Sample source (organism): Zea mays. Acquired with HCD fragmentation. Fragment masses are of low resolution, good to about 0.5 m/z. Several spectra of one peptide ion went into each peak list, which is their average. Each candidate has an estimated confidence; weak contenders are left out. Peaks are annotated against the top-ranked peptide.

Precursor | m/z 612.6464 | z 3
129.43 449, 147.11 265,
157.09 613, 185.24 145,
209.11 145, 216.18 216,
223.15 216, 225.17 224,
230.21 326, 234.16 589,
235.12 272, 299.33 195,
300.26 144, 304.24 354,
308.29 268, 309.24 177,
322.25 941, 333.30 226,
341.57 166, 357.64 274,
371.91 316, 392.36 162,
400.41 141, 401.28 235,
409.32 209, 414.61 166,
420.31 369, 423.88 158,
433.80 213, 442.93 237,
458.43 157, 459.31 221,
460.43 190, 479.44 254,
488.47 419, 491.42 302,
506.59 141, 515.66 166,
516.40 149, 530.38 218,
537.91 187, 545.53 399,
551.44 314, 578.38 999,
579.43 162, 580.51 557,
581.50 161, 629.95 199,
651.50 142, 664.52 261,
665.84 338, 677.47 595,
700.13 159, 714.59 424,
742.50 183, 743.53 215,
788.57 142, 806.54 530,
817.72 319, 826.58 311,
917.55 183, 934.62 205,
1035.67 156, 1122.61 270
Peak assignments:
147.11: y1+ +K
234.16: y2+ +S
333.30: y3+ +V
420.31: y4+ +S
491.42: y5+ +A
578.38: y6+ +S
677.47: y7+ +V
806.54: y8+ +E
934.62: y9+ +Q
1035.67: y10+ +T
1122.61: y11+ +S
665.84: y13++ +HA
714.59: y14++ +P
826.58: y16++ +HS
551.44: y16+++
185.24: b2+ +AI
322.25: b3+ +H
409.32: b4+ +S
401.28: b8++
580.51: b11++ +TQE
629.95: b12++ +V
216.18: y2-H2O+
917.55: y9-NH3+
304.24: b3-H2O+
442.93: b9-H2O++
664.52: b13-H2O++
700.13: b14-H2O++
743.53: b15-H2O++
157.09: a2+
579.43: y6+ 13C
Peptide: AIHSPHASTQEVSASVSK
P(correct): 0.99
PTMs: none | Formula: C77H126N24O28 | Calculated mass: 1834.9173 Da | Bond coverage: 15 of 17 | Order not shown by the fragments: A1-I2, H6-A7